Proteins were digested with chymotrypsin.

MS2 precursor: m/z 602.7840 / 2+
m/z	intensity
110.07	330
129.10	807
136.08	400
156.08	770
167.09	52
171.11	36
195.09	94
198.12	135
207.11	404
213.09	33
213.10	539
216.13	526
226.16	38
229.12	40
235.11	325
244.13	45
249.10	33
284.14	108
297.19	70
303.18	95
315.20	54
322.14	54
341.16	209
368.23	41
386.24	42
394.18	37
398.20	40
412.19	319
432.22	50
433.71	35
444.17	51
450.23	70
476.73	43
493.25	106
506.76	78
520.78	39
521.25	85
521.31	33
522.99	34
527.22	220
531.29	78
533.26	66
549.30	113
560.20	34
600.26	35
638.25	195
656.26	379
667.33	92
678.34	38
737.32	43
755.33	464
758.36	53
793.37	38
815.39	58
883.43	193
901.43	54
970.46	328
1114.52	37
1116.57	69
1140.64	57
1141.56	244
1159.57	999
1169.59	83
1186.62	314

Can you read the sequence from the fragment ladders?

Taking the precursor at m/z 602.7840 with its charge of 2+, we get a neutral mass of 1203.553 Da.

y ions in order from the C-terminus, measured from water plus a proton (19.018):
y1 156.08: +137.06 = H
y2 213.10: +57.02 = G
y3 284.14: +71.04 = A
y4 341.16: +57.02 = G
y5 412.19: +71.03 = A
y6 527.22: +115.03 = D
y7 656.26: +129.04 = E
y8 755.33: +99.07 = V
y9 883.43: +128.10 = K
y10 970.46: +87.03 = S
Spacing between the final y ion and MH+: 234.10 = a gap (could be A + Y, or F + S, or H + P, in either order)

b-ion ladder, read starting at the N-terminus, from a single proton (1.007):
b2 235.11: +234.10 = a gap (could be A + Y, or F + S, or H + P, in either order)
b3 322.14: +87.03 = S
b4 450.23: +128.09 = K
b5 549.30: +99.07 = V
b6 678.34: +129.04 = E
b7 793.37: +115.03 = D

Combined: [gap 234.10]SKVEDAGAGH. These steps give only the mass of each gap.

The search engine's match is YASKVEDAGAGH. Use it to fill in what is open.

The gap of 234.10 is YA, calculated 234.100.
Total: 1203.552 Da calculated, 1203.553 Da from the precursor.

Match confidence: 99%
Identified fragments: 156.08: y1; 213.10: y2; 284.14: y3; 341.16: y4; 412.19: y5; 527.22: y6; 656.26: y7; 755.33: y8; 883.43: y9; 970.46: y10; 521.25: y11++; 235.11: b2; 322.14: b3; 450.23: b4; 549.30: b5; 678.34: b6; 793.37: b7; 195.09: y2-H2O; 638.25: y7-H2O; 737.32: y8-H2O; 433.71: y9-NH3++; 476.73: y10-H2O++; 432.22: b4-H2O; 531.29: b5-H2O; 207.11: a2; 521.31: a5; 198.12: int. SK-H2O; 216.13: int. SK; 229.12: int. VE; 297.19: int. SKV-H2O; 315.20: int. SKV; 386.24: int. ASKV; 110.07: immonium H; 136.08: immonium Y